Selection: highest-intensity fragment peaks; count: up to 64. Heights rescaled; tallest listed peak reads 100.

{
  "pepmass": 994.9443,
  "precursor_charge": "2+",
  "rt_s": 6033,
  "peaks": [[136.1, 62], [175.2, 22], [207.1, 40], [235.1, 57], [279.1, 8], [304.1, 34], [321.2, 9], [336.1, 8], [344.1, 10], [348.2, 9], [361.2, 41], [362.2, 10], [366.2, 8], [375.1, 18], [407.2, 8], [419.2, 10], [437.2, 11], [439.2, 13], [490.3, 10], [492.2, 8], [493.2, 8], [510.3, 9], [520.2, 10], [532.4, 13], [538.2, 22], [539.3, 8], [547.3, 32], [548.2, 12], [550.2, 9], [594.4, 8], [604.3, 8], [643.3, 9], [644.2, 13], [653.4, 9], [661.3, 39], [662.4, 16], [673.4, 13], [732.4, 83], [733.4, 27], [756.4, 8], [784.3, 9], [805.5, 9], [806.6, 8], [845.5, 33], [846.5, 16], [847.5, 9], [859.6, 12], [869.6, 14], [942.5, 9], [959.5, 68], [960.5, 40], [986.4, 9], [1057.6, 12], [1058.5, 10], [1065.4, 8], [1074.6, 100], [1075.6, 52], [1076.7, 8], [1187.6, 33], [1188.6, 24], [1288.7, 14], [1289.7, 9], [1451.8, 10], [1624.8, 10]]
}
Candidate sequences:
- YAMGN(deam)YTLDNLANGEWR (prob. 90%)
Theoretical neutral mass: 1987.8734 Da | Precursor mass error: +0.3 ppm | Matched intensity: 73% | Cleavages seen: 14 of 16
Annotation:
m/z 175.2: y(1)+
m/z 207.1: a(2)+
m/z 235.1: b(2)+
m/z 344.1: y(2)-NH3+
m/z 348.2: b(3)-H2O+
m/z 361.2: y(2)+
m/z 362.2: y(2)+ M+1
m/z 366.2: b(3)+
m/z 490.3: y(3)+
m/z 510.3: a(5)+
m/z 520.2: b(5)-H2O+
m/z 538.2: b(5)+
m/z 539.3: b(5)+ M+1
m/z 547.3: y(4)+
m/z 548.2: y(4)+ M+1
m/z 594.4: y(10)++
m/z 643.3: y(5)-H2O+
m/z 661.3: y(5)+
m/z 662.4: y(5)+ M+1
m/z 673.4: a(6)+
m/z 732.4: y(6)+
m/z 733.4: y(6)+ M+1
m/z 784.3: b(7)-H2O+
m/z 845.5: y(7)+
m/z 846.5: y(7)+ M+1
m/z 942.5: y(8)-NH3+
m/z 959.5: y(8)+
m/z 960.5: y(8)+ M+1
m/z 1057.6: y(9)-NH3+
m/z 1058.5: y(9)-NH3+ M+1
m/z 1074.6: y(9)+
m/z 1075.6: y(9)+ M+1
m/z 1187.6: y(10)+
m/z 1188.6: y(10)+ M+1
m/z 1288.7: y(11)+
m/z 1289.7: y(11)+ M+1
m/z 1451.8: y(12)+

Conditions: The digest was prepared with trypsin. Spectra from Orbitrap Fusion, fragmentation method HCD. Fragments were measured at unit resolution, so match them within 0.5 m/z.